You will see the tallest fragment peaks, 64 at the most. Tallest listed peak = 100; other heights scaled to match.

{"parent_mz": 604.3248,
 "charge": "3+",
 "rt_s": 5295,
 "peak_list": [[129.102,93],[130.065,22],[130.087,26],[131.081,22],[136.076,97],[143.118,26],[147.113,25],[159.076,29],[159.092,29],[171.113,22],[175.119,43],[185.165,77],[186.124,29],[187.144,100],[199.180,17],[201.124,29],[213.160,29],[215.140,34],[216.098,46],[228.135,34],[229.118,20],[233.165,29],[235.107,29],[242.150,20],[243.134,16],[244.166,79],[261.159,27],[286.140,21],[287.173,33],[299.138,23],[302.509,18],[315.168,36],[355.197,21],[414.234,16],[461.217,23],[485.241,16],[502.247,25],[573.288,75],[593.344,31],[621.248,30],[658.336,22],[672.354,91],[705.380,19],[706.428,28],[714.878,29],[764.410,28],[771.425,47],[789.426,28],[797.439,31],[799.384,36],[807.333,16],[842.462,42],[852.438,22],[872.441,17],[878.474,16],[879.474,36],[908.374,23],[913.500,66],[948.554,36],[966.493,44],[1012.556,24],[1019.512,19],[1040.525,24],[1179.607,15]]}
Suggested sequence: SAGVVAGQEVAAVVAEEPK
Match confidence: 99%
Modified residues: none; Calculated monoisotopic mass: 1809.9472 Da; Precursor error: +2.9 ppm; Backbone bonds with an ion: 13 of 18; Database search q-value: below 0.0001; Protein: Uncharacterized protein (A0A7M7IMA8); Residues: 364-382; Organism: Nasonia vitripennis; Order not fixed by the main ion series: S1-A2, A6-E9
Peak labels:
mz,ion
129.10,y1-H2O
130.09,y1-NH3
131.08,a2
147.11,y1
159.08,b2
216.10,b3
228.14,internal AGV
242.15,internal VAA
244.17,y2
287.17,a4
315.17,b4
355.20,y3-H2O
414.23,b5
502.25,y4
573.29,y5
672.35,y6
771.43,y7
789.43,y16-H2O^2+
799.38,b9
842.46,y8
913.50,y9
1012.56,y10
1040.53,b12

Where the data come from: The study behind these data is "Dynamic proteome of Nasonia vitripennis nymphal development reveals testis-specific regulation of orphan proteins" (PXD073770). The sample was obtained from Nasonia vitripennis. The proteins underwent trypsin digestion. Note that the instrument was Q Exactive HF.